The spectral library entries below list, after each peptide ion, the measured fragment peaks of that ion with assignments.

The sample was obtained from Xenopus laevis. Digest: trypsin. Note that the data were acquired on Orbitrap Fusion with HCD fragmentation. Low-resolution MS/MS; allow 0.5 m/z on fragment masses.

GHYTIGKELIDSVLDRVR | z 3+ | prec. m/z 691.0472
#1 129.05 / 9
#2 145.02 / 10
#3 167.03 / 16 = a2
#4 175.05 / 13 = y1
#5 177.97 / 15
#6 195.07 / 65 = b2
#7 201.07 / 6
#8 215.65 / 25 = y3^2
#9 216.95 / 4
#10 274.21 / 4 = y2
#11 284.04 / 5
#12 286.16 / 7
#13 303.14 / 49
#14 304.09 / 9
#15 340.12 / 10 = b3-H2O
#16 358.05 / 23 = b3
#17 359.03 / 5 = b3 iso1
#18 387.15 / 6
#19 413.20 / 5 = y3-NH3
#20 422.77 / 22 = y7^2
#21 430.16 / 12 = y3
#22 441.18 / 6 = b4-H2O
#23 459.06 / 8 = b4
#24 498.19 / 9
#25 529.23 / 4
#26 542.62 / 4
#27 568.29 / 7
#28 572.07 / 5
#29 588.71 / 5
#30 593.45 / 9 = y10^2
#31 657.73 / 10 = b12^2 or y11^2
#32 672.08 / 10 = y17^3
#33 679.51 / 45
#34 685.20 / 15 = precursor-H2O^3
#35 722.05 / 9 = y12^2
#36 729.45 / 5
#37 741.77 / 5
#38 750.43 / 47 = y13^2
#39 751.45 / 6
#40 776.70 / 4
#41 807.08 / 25 = y14^2
#42 826.39 / 7 = y7-H2O
#43 832.58 / 7
#44 848.64 / 8
#45 857.58 / 77 = y15^2
#46 858.33 / 9
#47 929.99 / 16 = y16-H2O^2
#48 931.00 / 7
#49 939.08 / 100 = y16^2
#50 939.91 / 23
#51 994.39 / 13
#52 995.26 / 9
#53 1015.35 / 4
#54 1028.14 / 3
#55 1034.54 / 3
#56 1043.42 / 3
#57 1095.53 / 3 = b10-NH3
#58 1096.53 / 2
#59 1158.40 / 2
#60 1168.58 / 2 = y10-NH3
#61 1184.19 / 3
#62 1186.47 / 3
#63 1227.61 / 2 = b11
#64 1297.72 / 2
ID confidence: confident, 99%

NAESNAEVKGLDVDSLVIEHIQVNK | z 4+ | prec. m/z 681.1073
#1 129.11 / 75 = y1-H2O
#2 141.07 / 37
#3 158.05 / 100 = a2
#4 173.10 / 24
#5 185.11 / 24
#6 186.03 / 54 = b2
#7 201.13 / 20
#8 226.16 / 14
#9 244.03 / 21 = y2-NH3
#10 261.17 / 48 = y2
#11 262.13 / 14
#12 281.05 / 17
#13 315.11 / 25 = b3
#14 316.13 / 10
#15 340.13 / 10
#16 357.09 / 14
#17 360.13 / 35 = y3
#18 369.63 / 31 = y6^2
#19 402.06 / 14 = b4
#20 455.21 / 13
#21 470.32 / 11
#22 488.20 / 20 = y4
#23 490.51 / 13
#24 491.13 / 16
#25 513.20 / 16
#26 540.18 / 22
#27 540.96 / 17
#28 564.68 / 12
#29 594.46 / 16
#30 596.70 / 14
#31 620.74 / 27
#32 636.53 / 23 = y17^3
#33 640.83 / 24
#34 672.30 / 37
#35 720.49 / 25
#36 736.33 / 38 = y20^3
#37 738.34 / 44 = y6
#38 739.31 / 26 = y6 iso1
#39 774.20 / 21 = y21^3
#40 774.90 / 17
#41 803.38 / 77 = y22^3
#42 840.88 / 32
#43 846.58 / 51
#44 867.35 / 47 = y7
#45 881.64 / 23
#46 890.56 / 36
#47 904.25 / 17
#48 928.52 / 16
#49 954.11 / 28 = y17^2
#50 954.97 / 21
#51 980.47 / 56 = y8
#52 981.38 / 46
#53 1003.68 / 31 = y18^2
#54 1068.19 / 13 = y19^2
#55 1069.08 / 15
#56 1079.57 / 34 = y9
#57 1080.53 / 28 = y9 iso1
#58 1081.49 / 19
#59 1104.34 / 10
#60 1106.06 / 9
#61 1129.60 / 10
#62 1130.94 / 10
#63 1179.50 / 12
#64 1327.40 / 9
ID confidence: confident, 99%

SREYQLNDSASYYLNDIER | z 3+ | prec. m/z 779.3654
#1 129.11 / 65
#2 136.06 / 100 = imm Y
#3 147.00 / 29
#4 175.15 / 28 = y1
#5 185.09 / 71
#6 197.00 / 25
#7 200.08 / 34
#8 213.05 / 27
#9 228.10 / 34
#10 249.06 / 26
#11 251.10 / 26
#12 258.10 / 34
#13 316.04 / 31
#14 340.24 / 21
#15 343.14 / 19
#16 417.10 / 21 = y3
#17 471.39 / 19
#18 541.06 / 17
#19 542.18 / 17
#20 559.35 / 21
#21 570.27 / 17
#22 573.86 / 24 = b10-H2O^2
#23 575.12 / 33
#24 614.34 / 22
#25 646.19 / 82 = y5
#26 647.34 / 34 = y5 iso1
#27 664.23 / 34 = b5
#28 680.12 / 23
#29 690.35 / 23
#30 759.30 / 85 = y6
#31 771.21 / 39
#32 777.24 / 42 = b6
#33 823.02 / 26
#34 853.18 / 22
#35 887.62 / 29
#36 890.15 / 26
#37 891.39 / 34 = b7
#38 897.60 / 32
#39 922.33 / 76 = y7
#40 923.41 / 63
#41 935.12 / 34
#42 952.44 / 81
#43 968.42 / 78
#44 987.56 / 24
#45 1002.09 / 44
#46 1018.44 / 31
#47 1041.59 / 27
#48 1075.33 / 24
#49 1085.42 / 24 = y8
#50 1094.19 / 26
#51 1102.68 / 17
#52 1114.51 / 18
#53 1149.41 / 22
#54 1172.42 / 51 = y9
#55 1173.42 / 31 = y9 iso1
#56 1174.44 / 19
#57 1215.89 / 17
#58 1233.34 / 32
#59 1243.54 / 46 = y10
#60 1251.42 / 17 = b11
#61 1259.54 / 23
#62 1358.56 / 29
#63 1414.54 / 18 = b12
#64 1445.63 / 25 = y12
ID confidence: confident, 99%